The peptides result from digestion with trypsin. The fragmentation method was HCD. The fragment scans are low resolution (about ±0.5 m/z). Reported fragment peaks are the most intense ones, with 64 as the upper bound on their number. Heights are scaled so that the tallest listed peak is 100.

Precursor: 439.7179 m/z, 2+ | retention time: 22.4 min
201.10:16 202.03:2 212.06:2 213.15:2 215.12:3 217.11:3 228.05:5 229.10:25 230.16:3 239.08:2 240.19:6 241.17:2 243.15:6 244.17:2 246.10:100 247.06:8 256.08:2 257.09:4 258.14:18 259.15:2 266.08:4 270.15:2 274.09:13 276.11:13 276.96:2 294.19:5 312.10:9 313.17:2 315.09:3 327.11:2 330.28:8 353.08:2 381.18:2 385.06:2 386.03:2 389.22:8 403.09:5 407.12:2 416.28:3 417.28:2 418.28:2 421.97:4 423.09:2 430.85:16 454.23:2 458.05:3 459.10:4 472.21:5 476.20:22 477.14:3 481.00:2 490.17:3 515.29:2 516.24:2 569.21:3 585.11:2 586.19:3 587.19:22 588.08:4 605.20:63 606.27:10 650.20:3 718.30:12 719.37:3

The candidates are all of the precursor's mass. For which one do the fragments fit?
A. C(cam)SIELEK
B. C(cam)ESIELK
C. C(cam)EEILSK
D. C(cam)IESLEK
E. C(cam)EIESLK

The answer is C(cam)IESLEK, option D. The counts of b and y ions that match are 5 for A, 3 for B, 1 for C, 9 for D and 4 for E.

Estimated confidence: 99%
Ions assigned: 246.10 (a(2)), 256.08 (b(2)-H2O), 258.14 (y(2)-H2O), 274.09 (b(2)), 276.11 (y(2)), 385.06 (b(3)-H2O), 389.22 (y(3)), 403.09 (b(3)), 430.85 (prec-H2O^2+), 472.21 (b(4)-H2O), 476.20 (y(4)), 477.14 (y(4) M+1), 490.17 (b(4)), 587.19 (y(5)-H2O), 588.08 (y(5)-H2O M+1), 605.20 (y(5)), 606.27 (y(5) M+1), 718.30 (y(6)), 719.37 (y(6) M+1)